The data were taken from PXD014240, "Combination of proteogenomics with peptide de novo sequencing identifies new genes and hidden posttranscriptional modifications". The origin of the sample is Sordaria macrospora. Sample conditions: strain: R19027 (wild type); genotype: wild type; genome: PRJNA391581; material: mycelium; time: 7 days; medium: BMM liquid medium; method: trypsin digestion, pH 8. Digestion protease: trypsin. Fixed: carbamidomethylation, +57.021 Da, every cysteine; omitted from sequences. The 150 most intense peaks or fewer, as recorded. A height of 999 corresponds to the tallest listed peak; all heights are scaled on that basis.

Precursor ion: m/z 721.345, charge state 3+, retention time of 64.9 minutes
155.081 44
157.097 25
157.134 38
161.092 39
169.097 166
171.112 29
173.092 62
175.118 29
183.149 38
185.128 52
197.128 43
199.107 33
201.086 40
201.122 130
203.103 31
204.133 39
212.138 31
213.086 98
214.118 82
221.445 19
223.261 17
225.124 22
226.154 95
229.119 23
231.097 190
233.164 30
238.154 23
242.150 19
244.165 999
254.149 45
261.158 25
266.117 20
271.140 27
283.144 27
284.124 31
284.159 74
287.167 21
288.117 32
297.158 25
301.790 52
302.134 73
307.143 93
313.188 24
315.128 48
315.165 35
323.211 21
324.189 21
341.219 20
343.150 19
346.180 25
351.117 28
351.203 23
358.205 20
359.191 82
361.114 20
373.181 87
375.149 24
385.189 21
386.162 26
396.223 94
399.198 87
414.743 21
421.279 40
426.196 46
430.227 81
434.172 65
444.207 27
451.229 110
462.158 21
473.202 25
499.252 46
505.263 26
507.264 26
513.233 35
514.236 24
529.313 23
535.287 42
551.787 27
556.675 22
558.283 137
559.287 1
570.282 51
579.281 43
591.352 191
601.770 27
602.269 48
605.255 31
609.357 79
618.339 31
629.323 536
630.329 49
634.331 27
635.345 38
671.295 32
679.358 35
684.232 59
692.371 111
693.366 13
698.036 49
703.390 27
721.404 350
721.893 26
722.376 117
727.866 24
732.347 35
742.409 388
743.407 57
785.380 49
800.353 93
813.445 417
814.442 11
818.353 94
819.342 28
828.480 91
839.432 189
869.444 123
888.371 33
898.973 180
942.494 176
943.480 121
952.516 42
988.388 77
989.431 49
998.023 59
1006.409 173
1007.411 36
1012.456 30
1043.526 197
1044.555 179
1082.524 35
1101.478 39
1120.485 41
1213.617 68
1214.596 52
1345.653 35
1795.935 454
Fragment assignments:
| m/z | ion |
|---|---|
| 155.081 | internal AT-H2O |
| 157.134 | internal AL-CO |
| 171.112 | internal GL |
| 173.092 | internal AT |
| 185.128 | internal AL |
| 201.086 | internal AE |
| 203.103 | internal TE-CO |
| 213.086 | internal DP |
| 214.118 | b3 |
| 226.154 | y2-H2O |
| 231.097 | internal TE |
| 244.165 | y2 |
| 271.140 | internal AQA |
| 284.124 | internal ADP |
| 288.117 | internal SAE |
| 297.158 | b4-H2O |
| 302.134 | internal ATE |
| 313.188 | internal LAQ |
| 315.128 | internal QAD |
| 315.165 | b4 |
| 359.191 | y3 |
| 375.149 | internal ESSA |
| 426.196 | b5-H2O |
| 430.227 | y4 |
| 444.207 | b5 |
| 513.233 | b6-H2O |
| 514.236 | b6-H2O iso1 |
| 558.283 | y5 |
| 559.287 | y5 iso1 |
| 629.323 | y6 |
| 630.329 | y6 iso1 |
| 671.295 | b8-H2O |
| 742.409 | y7 |
| 743.407 | y7 iso1 |
| 813.445 | y8 |
| 814.442 | y8 iso1 |
| 818.353 | b9 |
| 942.494 | y9 |
| 1006.409 | b11 |
| 1007.411 | b11 iso1 |
| 1043.526 | y10 |
| 1101.478 | b12-H2O |
Match: AAATESSAEMGLTEALAQADPK
Match confidence: 99%
Mods: none
Monoisotopic mass: 2161.0209 Da
Explained intensity: 46%
Cleavages seen: 14 of 21
Protein: Glycylpeptide N-tetradecanoyltransferase (SMACR_07452, A0A8S8ZCQ8)
Organism: Sordaria macrospora
Neutral mass: 2161.013 Da
Stretches of unproven order: S6-E9, M10-G11, P21-K22